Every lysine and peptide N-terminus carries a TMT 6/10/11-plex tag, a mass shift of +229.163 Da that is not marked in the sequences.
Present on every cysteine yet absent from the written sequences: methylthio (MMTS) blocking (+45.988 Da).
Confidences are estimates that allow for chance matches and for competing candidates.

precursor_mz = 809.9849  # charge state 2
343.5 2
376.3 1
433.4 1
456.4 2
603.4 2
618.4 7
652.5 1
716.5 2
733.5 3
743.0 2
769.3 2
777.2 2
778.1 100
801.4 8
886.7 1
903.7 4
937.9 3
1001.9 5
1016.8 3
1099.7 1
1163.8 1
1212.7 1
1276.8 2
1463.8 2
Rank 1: LLM[Oxidation]LGLDNAGK
Est. probability: 99%
Not ruled out: none
Mods: oxidation on M3; Calculated mass: 1617.9530 Da; Explained intensity: 18%; Backbone bonds with an ion: 8 of 10; Protein's organism: Homo sapiens; Neutral mass: 1617.955 Da; Stretches of unproven order: G5-L6, N8-A9
Annotation: 618.4 is y4; 1001.9 is b7; 903.7 is y7; 1016.8 is y8; 733.5 is y5; 456.4 is b2; 343.5 is b1; 433.4 is y2; 376.3 is y1

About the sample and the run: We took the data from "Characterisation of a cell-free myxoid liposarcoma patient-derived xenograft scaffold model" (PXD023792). The sample was taken from Homo sapiens. Recorded for this sample: material: decellularised tumour scaffold; clinical group: myxoid liposarcoma. Proteolysis was carried out with trypsin. These are CID spectra acquired on Orbitrap Fusion. Low-resolution MS/MS; allow 0.5 m/z on fragment masses.